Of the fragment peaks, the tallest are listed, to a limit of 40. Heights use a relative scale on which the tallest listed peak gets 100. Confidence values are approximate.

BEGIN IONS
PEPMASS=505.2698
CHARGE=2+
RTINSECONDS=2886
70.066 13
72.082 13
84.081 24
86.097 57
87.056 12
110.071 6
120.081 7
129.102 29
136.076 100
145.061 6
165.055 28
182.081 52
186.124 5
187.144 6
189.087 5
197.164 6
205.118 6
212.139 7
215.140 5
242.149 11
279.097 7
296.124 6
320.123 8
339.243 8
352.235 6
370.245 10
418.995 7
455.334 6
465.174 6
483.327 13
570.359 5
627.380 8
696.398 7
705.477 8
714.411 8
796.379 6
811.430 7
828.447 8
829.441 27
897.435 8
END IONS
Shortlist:
1. KIQISGSNY: 0.99
PTMs: none
Chemical formula: C44H72N12O15
Theoretical neutral mass: 1008.5240 Da
Precursor mass error: +1.0 ppm
Bonds covered: 6 of 8
Measured neutral mass: 1008.525 Da
Order taken from the database: K1-Q3
Annotation: 182.081 y(1) | 296.124 y(2) | 370.245 b(3) | 483.327 b(4) | 570.359 b(5) | 627.380 b(6) | 714.411 b(7) | 828.447 b(8) | 279.097 y(2)-NH3 | 352.235 b(3)-H2O | 696.398 b(7)-H2O | 811.430 b(8)-NH3 | 455.334 a(4) | 145.061 int SG | 242.149 int IQ | 84.081 immonium K-NH3 | 86.097 immonium L/I | 87.056 immonium N | 136.076 immonium Y

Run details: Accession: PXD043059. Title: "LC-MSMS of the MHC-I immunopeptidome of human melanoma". The origin of the sample is Homo sapiens. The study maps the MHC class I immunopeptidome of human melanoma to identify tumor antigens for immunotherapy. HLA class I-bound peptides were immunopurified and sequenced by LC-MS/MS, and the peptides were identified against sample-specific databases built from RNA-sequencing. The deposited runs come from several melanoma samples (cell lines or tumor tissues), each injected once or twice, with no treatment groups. Experimental condition: extract: MHC class I immunoprecipitated peptides. Protease: none. Source instrument: orbitrap.